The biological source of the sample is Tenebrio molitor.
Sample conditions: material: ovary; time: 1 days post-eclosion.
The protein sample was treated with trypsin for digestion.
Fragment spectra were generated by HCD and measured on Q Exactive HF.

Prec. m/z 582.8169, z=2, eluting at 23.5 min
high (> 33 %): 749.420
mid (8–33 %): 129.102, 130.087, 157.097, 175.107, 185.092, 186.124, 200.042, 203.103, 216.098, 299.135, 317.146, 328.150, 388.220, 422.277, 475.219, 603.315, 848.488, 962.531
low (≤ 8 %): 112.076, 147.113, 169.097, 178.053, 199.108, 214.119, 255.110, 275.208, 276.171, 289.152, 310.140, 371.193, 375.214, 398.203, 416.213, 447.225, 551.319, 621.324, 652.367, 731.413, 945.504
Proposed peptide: TTNVPTEFKK
Assignment confidence: 99%
PTMs: none | Chemical formula: C52H85N13O17 | Calculated mass: 1163.6186 Da | Matched intensity: 91% | Cleavages seen: 8 of 9 | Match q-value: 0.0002
Matched peaks: 129.10 (y1-H2O); 130.09 (y1-NH3); 147.11 (y1); 175.11 (a2); 185.09 (b2-H2O); 186.12 (internal NV-CO); 199.11 (internal PT); 203.10 (b2); 214.12 (internal NV); 216.10 (internal TN); 275.21 (y2); 276.17 (internal FK); 289.15 (a3); 299.14 (b3-H2O); 310.14 (internal PTE-H2O); 317.15 (b3); 328.15 (internal PTE); 375.21 (y6++); 388.22 (a4); 398.20 (b4-H2O); 416.21 (b4); 422.28 (y3); 475.22 (internal PTEF); 551.32 (y4); 603.32 (internal PTEFK); 652.37 (y5); 731.41 (y6-H2O); 749.42 (y6); 848.49 (y7); 945.50 (y8-NH3); 962.53 (y8)